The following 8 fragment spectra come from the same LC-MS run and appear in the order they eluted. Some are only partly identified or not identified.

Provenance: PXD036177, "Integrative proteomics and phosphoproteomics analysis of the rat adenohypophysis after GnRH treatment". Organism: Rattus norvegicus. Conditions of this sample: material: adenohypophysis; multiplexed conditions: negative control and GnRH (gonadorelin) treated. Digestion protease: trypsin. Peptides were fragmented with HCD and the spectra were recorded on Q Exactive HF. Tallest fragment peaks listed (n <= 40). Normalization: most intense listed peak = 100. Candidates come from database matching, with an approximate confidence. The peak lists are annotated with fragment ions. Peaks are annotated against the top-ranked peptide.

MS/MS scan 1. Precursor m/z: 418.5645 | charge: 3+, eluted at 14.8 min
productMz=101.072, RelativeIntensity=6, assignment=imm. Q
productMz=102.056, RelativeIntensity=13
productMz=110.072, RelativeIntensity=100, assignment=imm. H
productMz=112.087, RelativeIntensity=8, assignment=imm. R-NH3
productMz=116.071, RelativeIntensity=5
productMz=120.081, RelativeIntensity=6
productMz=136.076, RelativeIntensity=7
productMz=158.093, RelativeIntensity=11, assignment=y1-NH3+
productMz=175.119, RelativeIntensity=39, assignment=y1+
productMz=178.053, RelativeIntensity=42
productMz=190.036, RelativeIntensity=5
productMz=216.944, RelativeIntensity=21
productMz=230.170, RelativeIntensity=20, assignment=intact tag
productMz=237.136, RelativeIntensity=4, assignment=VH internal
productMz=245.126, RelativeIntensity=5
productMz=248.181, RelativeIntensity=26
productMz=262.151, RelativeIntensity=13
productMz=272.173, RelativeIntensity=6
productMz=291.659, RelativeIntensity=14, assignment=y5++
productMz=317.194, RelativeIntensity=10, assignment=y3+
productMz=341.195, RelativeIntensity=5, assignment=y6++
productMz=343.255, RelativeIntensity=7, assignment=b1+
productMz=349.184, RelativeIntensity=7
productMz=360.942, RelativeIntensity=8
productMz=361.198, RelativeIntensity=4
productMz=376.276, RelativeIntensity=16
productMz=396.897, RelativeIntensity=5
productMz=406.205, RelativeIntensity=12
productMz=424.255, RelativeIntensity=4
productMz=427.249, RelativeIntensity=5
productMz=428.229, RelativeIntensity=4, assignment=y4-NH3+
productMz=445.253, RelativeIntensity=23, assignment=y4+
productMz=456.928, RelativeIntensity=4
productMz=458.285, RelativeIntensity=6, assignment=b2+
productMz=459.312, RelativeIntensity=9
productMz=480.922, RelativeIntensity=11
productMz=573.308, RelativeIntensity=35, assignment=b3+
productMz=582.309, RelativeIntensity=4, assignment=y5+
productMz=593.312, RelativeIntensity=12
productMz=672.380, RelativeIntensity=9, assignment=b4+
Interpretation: [TMT6plex]-LN[Deamidated]DVHQAAR, almost certain, 99%
Modifications: a TMT 6/10/11-plex tag on the N-terminus and deamidation on N2 | Theoretical neutral mass: 1252.6727 Da | Protein match: Endoplasmic reticulum protein SC65 (P3h4, Q64375) | Protein's organism: Rattus norvegicus | Precursor neutral mass: 1252.672 Da | Stretches of unproven order: none

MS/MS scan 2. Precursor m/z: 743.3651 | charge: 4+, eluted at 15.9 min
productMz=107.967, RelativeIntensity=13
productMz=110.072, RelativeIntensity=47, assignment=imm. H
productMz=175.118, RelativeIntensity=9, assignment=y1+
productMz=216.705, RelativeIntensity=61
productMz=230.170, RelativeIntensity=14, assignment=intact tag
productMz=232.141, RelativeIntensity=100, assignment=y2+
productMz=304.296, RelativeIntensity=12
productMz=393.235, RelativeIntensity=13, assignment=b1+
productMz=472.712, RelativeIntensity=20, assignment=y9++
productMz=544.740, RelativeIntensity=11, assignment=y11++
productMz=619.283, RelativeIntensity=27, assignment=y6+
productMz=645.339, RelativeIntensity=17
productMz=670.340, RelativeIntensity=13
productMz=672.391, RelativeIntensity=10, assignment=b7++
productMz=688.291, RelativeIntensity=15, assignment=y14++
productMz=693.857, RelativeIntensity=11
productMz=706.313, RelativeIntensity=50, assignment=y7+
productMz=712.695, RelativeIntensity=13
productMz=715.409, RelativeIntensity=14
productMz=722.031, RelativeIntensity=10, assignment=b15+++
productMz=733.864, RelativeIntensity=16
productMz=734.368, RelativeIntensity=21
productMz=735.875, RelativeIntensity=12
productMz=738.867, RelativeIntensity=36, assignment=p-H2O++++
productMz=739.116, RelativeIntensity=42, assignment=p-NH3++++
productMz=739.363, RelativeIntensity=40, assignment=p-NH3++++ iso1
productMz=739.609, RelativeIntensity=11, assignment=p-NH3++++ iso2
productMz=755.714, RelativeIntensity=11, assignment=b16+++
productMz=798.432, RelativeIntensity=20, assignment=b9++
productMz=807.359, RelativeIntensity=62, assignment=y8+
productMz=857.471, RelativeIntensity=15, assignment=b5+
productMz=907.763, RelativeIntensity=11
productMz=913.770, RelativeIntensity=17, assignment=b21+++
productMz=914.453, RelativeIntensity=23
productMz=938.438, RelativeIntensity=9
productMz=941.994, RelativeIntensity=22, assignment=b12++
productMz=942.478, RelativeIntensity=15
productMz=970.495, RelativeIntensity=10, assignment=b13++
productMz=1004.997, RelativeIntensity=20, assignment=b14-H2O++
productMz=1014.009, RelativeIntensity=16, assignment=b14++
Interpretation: [TMT6plex]-YHLVDK[TMT6plex]EHDSAEGSHTSGQSN[Deamidated]GR, almost certain, 98%
Modifications: a TMT 6/10/11-plex tag on the N-terminus, a TMT 6/10/11-plex tag on K6 and deamidation on N21 | Theoretical neutral mass: 2969.4269 Da | Precursor neutral mass: 2969.431 Da | Stretches of unproven order: H2-D5, K6-E7, H8-D9, S10-E12, G18-N21

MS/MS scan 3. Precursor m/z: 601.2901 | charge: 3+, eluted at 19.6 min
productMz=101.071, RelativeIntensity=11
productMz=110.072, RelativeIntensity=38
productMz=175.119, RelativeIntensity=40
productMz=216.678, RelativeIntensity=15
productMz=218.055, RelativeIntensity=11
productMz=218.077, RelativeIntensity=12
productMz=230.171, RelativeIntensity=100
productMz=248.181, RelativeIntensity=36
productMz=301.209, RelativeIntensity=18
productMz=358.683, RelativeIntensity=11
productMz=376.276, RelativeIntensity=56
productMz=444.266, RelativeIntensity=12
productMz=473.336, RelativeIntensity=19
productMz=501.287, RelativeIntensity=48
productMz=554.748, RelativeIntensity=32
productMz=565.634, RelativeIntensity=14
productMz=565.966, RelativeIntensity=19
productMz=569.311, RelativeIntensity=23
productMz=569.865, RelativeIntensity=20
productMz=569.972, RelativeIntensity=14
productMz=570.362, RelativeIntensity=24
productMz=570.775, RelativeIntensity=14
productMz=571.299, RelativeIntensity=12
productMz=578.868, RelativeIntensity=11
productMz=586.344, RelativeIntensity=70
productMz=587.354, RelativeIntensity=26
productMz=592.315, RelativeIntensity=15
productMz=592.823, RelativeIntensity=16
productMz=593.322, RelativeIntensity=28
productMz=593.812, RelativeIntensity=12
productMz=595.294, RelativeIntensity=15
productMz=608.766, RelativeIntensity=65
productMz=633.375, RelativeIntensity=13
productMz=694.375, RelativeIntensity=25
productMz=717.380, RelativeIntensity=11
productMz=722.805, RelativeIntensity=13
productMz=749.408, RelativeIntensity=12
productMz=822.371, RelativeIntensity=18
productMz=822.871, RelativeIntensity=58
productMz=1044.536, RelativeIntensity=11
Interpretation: no confident match
Precursor neutral mass: 1800.848 Da

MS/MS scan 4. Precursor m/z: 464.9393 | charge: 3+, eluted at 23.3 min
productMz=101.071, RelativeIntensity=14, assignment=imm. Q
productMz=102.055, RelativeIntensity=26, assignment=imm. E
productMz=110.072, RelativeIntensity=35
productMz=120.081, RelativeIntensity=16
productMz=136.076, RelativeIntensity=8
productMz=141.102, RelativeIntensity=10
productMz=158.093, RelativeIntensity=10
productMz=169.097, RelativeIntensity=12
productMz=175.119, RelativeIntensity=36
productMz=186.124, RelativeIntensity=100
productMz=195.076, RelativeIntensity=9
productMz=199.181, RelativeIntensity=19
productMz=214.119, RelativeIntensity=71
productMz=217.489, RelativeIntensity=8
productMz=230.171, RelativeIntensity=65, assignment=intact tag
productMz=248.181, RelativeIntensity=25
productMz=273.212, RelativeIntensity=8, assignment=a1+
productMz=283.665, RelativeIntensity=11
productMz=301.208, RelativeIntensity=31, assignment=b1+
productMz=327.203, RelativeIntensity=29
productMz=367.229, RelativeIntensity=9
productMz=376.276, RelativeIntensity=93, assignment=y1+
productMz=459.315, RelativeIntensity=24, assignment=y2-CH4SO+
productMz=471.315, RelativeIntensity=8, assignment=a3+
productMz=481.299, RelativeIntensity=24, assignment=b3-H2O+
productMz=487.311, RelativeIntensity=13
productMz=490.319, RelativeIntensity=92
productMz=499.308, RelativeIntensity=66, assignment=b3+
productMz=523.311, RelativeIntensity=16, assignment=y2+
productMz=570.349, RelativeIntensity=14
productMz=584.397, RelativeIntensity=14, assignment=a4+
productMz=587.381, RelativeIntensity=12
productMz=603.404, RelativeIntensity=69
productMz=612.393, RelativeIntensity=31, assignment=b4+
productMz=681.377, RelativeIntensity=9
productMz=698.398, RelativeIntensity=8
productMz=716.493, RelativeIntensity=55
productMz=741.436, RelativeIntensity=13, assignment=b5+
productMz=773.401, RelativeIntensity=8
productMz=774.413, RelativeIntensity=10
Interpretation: [TMT6plex]-APTIEQM[Oxidation]K[TMT6plex] with an M+1 precursor, almost certain, 99%
Modifications: a TMT 6/10/11-plex tag on the N-terminus, oxidation on M7 and a TMT 6/10/11-plex tag on K8 | Theoretical neutral mass: 1390.7896 Da | Protein match: Mitogen-activated protein kinase 1 (Mapk1, P63086) | Protein's organism: Rattus norvegicus | Precursor neutral mass: 1391.796 Da (M+1 peak) | Stretches of unproven order: P2-T3

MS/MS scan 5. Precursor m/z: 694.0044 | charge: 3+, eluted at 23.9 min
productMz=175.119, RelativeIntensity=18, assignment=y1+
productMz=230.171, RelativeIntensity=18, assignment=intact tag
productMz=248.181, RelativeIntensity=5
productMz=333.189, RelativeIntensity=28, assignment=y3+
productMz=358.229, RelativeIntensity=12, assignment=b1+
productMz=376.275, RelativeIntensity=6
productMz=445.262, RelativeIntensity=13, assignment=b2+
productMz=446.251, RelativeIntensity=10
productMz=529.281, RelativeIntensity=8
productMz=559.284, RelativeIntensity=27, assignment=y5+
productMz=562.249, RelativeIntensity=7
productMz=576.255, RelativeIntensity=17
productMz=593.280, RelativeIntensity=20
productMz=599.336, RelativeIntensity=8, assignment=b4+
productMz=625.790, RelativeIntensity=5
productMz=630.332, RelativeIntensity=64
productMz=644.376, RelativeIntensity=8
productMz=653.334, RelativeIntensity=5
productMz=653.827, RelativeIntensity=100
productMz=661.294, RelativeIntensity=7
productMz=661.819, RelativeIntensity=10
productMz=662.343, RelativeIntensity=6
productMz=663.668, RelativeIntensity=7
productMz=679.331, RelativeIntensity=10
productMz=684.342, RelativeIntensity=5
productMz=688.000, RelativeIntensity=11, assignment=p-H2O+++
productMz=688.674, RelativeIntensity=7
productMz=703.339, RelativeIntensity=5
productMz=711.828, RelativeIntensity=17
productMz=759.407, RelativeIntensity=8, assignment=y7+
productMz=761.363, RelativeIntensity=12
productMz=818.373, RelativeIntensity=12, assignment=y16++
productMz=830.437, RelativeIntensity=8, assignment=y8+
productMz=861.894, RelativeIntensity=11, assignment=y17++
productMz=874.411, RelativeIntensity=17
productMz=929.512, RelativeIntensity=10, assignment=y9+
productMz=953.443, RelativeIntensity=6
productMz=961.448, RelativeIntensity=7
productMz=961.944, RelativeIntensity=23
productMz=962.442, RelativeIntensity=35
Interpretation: [TMT6plex]-QSPGPC[Carbamidomethyl]GSEVATVPETGR and a sodium ion in place of a proton (+21.982 Da), position not fixed by the fragments, highly likely, 90%
Precursor neutral mass: 2078.991 Da

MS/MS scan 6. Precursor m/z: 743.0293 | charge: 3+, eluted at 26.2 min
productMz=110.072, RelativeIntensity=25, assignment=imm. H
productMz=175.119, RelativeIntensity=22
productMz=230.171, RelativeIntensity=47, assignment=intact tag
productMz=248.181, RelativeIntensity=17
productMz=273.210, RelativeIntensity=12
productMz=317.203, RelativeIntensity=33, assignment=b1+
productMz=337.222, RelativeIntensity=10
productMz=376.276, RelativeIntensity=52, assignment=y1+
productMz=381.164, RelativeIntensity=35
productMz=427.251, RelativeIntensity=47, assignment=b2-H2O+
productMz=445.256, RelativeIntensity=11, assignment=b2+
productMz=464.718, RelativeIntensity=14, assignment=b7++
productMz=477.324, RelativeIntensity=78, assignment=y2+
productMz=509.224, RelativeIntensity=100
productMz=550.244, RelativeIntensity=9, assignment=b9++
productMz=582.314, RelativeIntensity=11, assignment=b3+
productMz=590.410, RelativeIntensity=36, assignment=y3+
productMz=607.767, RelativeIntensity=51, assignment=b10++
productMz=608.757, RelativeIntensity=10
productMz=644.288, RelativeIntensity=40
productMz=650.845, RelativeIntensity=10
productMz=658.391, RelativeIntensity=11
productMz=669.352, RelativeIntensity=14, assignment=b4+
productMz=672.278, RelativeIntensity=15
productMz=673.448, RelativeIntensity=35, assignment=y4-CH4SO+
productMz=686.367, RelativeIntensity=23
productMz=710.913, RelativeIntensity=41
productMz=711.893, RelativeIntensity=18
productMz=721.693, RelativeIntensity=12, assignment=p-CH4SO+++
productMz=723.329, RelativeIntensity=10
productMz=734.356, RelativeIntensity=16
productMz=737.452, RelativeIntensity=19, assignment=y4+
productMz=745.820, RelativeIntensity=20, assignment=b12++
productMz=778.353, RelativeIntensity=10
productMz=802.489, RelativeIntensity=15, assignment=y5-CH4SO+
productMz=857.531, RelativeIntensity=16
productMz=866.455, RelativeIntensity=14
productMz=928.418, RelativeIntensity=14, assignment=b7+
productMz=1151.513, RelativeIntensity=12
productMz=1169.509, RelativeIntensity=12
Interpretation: [TMT6plex]-SQHSSGN[Deamidated]GNDFEM[Oxidation]ITK[TMT6plex], highly likely, 95%
Modifications: a TMT 6/10/11-plex tag on the N-terminus, deamidation on N7, oxidation on M13 and a TMT 6/10/11-plex tag on K16 | Theoretical neutral mass: 2226.0629 Da | Precursor neutral mass: 2226.066 Da | Stretches of unproven order: S5-N7, G8-N9, F11-E12

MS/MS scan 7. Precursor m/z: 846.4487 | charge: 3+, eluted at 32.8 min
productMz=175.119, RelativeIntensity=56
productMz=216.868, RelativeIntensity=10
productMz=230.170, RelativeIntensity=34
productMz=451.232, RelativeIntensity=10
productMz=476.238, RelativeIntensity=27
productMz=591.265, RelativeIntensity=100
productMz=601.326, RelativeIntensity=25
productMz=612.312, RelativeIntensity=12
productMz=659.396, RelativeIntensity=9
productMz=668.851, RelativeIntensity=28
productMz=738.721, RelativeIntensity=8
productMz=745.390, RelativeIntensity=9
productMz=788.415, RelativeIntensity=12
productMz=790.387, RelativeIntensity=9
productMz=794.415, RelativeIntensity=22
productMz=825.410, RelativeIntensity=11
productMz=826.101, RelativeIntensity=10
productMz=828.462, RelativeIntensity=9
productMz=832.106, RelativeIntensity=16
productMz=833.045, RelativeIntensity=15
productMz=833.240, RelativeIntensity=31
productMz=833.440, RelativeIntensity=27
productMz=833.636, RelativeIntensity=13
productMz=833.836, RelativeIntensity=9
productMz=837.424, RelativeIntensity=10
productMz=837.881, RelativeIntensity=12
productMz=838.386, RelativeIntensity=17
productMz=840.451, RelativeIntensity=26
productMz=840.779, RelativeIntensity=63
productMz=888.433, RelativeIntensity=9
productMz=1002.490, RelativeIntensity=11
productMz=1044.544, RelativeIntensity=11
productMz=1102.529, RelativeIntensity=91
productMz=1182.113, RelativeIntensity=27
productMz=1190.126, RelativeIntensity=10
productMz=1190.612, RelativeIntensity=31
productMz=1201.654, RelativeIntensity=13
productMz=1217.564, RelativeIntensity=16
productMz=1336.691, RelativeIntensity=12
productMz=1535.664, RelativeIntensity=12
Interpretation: unknown
Precursor neutral mass: 2536.324 Da

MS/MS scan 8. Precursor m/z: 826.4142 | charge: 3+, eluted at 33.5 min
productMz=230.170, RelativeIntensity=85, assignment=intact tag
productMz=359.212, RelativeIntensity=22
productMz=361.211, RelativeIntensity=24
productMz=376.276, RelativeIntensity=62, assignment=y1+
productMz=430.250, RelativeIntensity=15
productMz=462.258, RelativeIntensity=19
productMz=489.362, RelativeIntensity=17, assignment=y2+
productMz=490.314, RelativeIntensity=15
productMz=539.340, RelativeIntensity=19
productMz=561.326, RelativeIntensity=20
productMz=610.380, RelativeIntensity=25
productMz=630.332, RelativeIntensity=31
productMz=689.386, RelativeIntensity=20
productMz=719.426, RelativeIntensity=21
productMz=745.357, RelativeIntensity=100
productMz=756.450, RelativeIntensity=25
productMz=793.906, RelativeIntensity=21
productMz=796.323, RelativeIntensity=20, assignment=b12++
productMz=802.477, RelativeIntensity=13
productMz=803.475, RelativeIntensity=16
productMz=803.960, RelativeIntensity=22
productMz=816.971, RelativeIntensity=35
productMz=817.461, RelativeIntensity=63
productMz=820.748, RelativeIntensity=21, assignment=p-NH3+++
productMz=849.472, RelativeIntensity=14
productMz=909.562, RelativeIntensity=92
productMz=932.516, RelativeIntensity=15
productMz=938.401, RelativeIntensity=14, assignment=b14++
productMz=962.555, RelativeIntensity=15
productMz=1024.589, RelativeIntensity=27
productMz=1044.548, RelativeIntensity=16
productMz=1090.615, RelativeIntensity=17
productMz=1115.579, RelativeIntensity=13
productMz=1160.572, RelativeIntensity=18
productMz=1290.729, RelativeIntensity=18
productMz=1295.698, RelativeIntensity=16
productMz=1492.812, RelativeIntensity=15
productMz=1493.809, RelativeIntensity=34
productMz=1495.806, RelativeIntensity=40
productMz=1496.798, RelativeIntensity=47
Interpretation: [TMT6plex]-QQAEHAVEGDC[Carbamidomethyl]DFHILK[TMT6plex] and a sodium ion in place of a proton (+21.982 Da), position not fixed by the fragments, about even, 40%; else none of these, about even, 60%
Precursor neutral mass: 2476.221 Da